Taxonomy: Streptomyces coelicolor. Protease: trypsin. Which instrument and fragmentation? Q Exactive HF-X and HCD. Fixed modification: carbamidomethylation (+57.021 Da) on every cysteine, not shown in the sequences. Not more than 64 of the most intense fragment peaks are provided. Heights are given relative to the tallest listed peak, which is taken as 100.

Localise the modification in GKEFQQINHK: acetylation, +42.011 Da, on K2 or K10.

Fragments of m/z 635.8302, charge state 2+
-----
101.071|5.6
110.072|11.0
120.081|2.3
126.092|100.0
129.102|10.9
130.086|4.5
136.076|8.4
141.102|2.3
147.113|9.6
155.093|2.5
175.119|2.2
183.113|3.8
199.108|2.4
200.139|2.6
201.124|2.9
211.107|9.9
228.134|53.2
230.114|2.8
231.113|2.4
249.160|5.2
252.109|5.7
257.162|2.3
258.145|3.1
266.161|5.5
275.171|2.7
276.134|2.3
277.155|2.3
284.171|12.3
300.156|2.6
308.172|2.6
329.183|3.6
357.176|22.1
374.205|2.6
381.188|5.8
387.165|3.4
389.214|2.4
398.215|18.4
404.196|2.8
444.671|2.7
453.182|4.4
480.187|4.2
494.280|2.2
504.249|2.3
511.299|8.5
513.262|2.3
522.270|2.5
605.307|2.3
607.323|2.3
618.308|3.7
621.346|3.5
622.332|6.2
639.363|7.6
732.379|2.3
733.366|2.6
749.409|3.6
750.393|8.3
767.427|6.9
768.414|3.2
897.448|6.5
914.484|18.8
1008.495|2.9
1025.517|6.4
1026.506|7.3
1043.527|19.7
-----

The site that agrees with b2 at 228.134, b3 at 357.176 and y8 at 1043.527 is K2 and not K10. The modification is placed on K2, which gives GK(+42.01)EFQQINHK.

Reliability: high, 99%
Labelled peaks: 101.07 immonium Q; 110.07 immonium H; 120.08 immonium F; 126.09 immonium K(ac)-NH3; 129.10 y1-H2O; 130.09 y1-NH3; 147.11 y1; 200.14 a2; 211.11 b2-NH3; 228.13 b2; 252.11 int NH; 266.16 y2-H2O; 276.13 int FQ; 284.17 y2; 300.16 int K(+42.01)E; 329.18 a3; 357.18 b3; 381.19 y3-NH3; 398.22 y3; 404.20 int FQQ; 504.25 b4; 511.30 y4; 513.26 y8-H2O^2; 522.27 y8^2; 607.32 y9^2; 622.33 y5-NH3; 639.36 y5; 750.39 y6-NH3; 914.48 y7; 1025.52 y8-H2O; 1026.51 y8-NH3; 1043.53 y8